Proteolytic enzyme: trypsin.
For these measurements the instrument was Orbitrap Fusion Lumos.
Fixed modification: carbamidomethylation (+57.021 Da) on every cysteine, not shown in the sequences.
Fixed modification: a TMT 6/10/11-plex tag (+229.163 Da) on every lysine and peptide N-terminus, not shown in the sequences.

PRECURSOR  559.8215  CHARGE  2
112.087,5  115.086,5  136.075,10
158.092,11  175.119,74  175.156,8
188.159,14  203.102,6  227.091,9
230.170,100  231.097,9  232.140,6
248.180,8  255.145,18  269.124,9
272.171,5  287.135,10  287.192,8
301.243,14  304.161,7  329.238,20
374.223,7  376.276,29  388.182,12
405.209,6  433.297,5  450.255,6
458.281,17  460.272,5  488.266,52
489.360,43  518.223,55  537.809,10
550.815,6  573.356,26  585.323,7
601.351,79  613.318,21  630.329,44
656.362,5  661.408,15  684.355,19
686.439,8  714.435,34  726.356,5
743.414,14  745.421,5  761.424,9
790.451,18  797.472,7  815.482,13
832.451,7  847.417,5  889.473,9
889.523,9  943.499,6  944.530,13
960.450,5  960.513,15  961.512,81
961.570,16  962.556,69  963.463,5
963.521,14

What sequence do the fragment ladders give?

Precursor m/z 559.8215, charge 2+, neutral mass 1117.628 Da.

y-ion ladder, read starting at the C-terminus, from H2O plus a proton (19.018):
y1 175.119: +156.101 = R
y2 304.161: +129.042 = E
y3 405.209: +101.048 = T
y? 745.421: +340.212 = a gap that this step does not resolve
y? 832.451: +87.030 = S
From the end of the y ladder to the whole peptide (MH+): 286.18 = G with the terminal +229.16

Starting from a proton (1.007), the b series reads from the N-terminus:
b1 287.192: +286.185 = G with the terminal +229.16
b2 374.223: +87.031 = S
b3 488.266: +114.043 = N
b4 601.351: +113.085 = L/I
b5 714.435: +113.084 = L/I
b6 815.482: +101.047 = T
b7 944.530: +129.048 = E
Last b -> MH+ - H2O (whole peptide): 156.10 = R

This spectrum was matched to GSNLLTER, which has a computed mass of 1117.629 Da. Note that the steps do not separate L from I.

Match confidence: 99%
Ions assigned:
y1 +R 175.119
y2 +E 304.161
y3 +T 405.209
y6 +NLL 745.421
y7 +S 832.451
b1 +G 287.192
b2 +S 374.223
b3 +N 488.266
b4 +L 601.351
b5 +L 714.435
b6 +T 815.482
b7 +E 944.530
y1-NH3 158.092
y2-NH3 287.135
y3-NH3 388.182
b6-H2O 797.472
a3 460.272
a4 573.356
a5 686.439
parent-H2O++ 550.815
imm. R-NH3 112.087
intact tag 230.170